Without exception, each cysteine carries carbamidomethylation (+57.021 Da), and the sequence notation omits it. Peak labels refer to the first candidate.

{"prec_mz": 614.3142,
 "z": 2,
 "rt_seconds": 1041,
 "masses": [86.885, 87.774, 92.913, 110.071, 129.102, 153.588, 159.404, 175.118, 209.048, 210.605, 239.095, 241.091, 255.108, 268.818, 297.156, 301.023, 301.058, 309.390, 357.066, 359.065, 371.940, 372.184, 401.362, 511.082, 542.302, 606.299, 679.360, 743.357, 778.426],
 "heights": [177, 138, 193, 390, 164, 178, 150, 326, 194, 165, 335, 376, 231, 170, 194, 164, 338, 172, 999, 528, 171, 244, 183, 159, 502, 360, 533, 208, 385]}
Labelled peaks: y1 = 175.118, y5 = 606.299, y6 = 743.357, y6^2 = 372.184, b8 = 679.360, b9 = 778.426, y5-CH4SO = 542.302, b4-H2O = 255.108, imm. H = 110.071
Match: GGASLVHGVQM(+15.99)R, 90%
Elemental formula: C50H86N18O16S
Monoisotopic mass: 1226.6190 Da
Explained intensity: 38%
Protein's organism: Nitrospira moscoviensis
Precursor neutral mass: 1226.614 Da
Residues the ladder does not order: G1-V6, Q10-M11

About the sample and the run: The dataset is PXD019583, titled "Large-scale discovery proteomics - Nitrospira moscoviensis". Sample source (organism): Nitrospira moscoviensis. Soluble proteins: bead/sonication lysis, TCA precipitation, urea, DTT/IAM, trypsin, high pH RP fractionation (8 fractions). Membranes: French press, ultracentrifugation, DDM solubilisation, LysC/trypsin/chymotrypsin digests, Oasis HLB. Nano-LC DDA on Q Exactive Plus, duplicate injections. The sample: run type: fraction series; strain: M-1; genome: NZ_CP011801.1; material: cells; medium: NOB mineral salts medium with nitrite; setting: membrane bioreactor, steady state; extract: soluble protein fraction, high pH reversed-phase fractionated; fraction: high pH fraction 4. Proteins were cut into peptides with trypsin.